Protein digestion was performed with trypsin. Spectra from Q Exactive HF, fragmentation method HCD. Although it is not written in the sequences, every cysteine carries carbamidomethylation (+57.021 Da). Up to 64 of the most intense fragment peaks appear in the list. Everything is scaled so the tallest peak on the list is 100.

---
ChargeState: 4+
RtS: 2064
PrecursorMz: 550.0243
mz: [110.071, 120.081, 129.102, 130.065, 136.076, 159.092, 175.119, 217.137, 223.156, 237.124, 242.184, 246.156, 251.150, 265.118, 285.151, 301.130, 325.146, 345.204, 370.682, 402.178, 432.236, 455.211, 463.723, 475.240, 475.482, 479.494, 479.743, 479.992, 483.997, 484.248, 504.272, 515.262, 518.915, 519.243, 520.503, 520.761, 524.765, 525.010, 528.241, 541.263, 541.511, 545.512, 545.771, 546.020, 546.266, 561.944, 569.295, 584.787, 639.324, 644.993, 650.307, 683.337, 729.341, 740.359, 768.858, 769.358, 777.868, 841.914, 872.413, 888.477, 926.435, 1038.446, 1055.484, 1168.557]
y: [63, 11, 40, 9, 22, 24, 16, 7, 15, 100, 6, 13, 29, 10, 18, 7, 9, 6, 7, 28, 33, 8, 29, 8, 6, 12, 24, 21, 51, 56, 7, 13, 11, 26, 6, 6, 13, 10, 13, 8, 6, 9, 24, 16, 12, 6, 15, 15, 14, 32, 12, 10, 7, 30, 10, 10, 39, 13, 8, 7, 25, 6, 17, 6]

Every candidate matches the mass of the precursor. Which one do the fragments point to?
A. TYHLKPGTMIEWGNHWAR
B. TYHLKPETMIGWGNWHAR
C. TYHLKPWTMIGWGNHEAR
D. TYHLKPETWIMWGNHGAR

Answer: A

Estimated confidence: 99%
Peak labels: [(237.124, "a2"), (110.071, "imm. H"), (484.248, "y16⁴⁺ isotope"), (483.997, "y16⁴⁺"), (777.868, "y13²⁺"), (432.236, "y3"), (644.993, "y16³⁺"), (740.359, "y6"), (251.150, "internal HL"), (463.723, "y7²⁺"), (402.178, "b3"), (519.243, "y8-H2O²⁺"), (926.435, "y7"), (545.771, "precursor-NH3⁴⁺"), (159.092, "imm. W"), (136.076, "imm. Y"), (285.151, "y4²⁺"), (1055.484, "y8"), (546.020, "precursor-NH3⁴⁺ isotope"), (175.119, "y1"), (584.787, "y9²⁺"), (569.295, "y4"), (223.156, "internal HL-CO"), (524.765, "y17⁴⁺"), (515.262, "b4"), (841.914, "y14²⁺"), (246.156, "y2"), (528.241, "y8²⁺"), (546.266, "precursor-NH3⁴⁺ 2nd isotope"), (650.307, "y10²⁺"), (518.915, "y13³⁺"), (683.337, "y5"), (769.358, "y13-NH3²⁺"), (265.118, "b2"), (768.858, "y13-H2O²⁺"), (455.211, "y7-NH3²⁺"), (370.682, "y6²⁺"), (729.341, "y12²⁺"), (301.130, "internal YH"), (1168.557, "y9"), (1038.446, "y8-NH3"), (242.184, "internal LK")]